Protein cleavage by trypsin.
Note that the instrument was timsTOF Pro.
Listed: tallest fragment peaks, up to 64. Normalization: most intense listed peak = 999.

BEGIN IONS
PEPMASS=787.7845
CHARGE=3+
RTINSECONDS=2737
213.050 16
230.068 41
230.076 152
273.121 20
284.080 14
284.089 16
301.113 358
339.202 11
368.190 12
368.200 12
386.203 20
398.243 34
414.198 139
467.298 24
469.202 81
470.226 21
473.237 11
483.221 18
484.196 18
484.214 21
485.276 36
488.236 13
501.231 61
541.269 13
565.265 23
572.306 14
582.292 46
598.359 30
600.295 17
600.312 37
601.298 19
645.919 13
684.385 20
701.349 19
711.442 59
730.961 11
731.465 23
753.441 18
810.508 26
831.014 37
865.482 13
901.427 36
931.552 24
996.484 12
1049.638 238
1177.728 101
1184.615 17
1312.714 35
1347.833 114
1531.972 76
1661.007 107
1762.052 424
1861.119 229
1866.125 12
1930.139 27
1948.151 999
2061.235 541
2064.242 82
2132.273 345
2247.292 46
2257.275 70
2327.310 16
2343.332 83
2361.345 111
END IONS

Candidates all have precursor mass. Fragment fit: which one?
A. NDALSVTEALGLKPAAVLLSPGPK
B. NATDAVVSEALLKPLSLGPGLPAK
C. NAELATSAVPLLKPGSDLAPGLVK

Answer: A, NDALSVTEALGLKPAAVLLSPGPK. Matches among the b and y ions: 28 for A, 6 for B and 3 for C.

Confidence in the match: high, 99%
Assignments: 1948.151 y20, 2061.235 y21, 1762.052 y18, 301.113 b3, 2132.273 y22, 1049.638 y11, 1861.119 y19, 230.076 b2, 414.198 b4, 1347.833 y14, 2361.345 precursor, 1661.007 y17, 1177.728 y12, 1531.972 y16, 501.231 b5, 711.442 y7, 582.292 b6-H2O, 2247.292 y23, 831.014 y17++, 901.427 b9, 485.276 y5, 1312.714 b13, 398.243 y4, 598.359 y6, 1930.139 y20-H2O, 810.508 y8, 386.203 a4, 273.121 a3, 701.349 b7, 483.221 b5-H2O, 484.196 b5-NH3, 1184.615 b12, 600.295 b6, 213.050 b2-NH3, 284.089 b3-NH3, 572.306 a6, 645.919 y13++, 996.484 b10-H2O, 339.202 int(PAAV), 473.237 a5, 730.961 y15++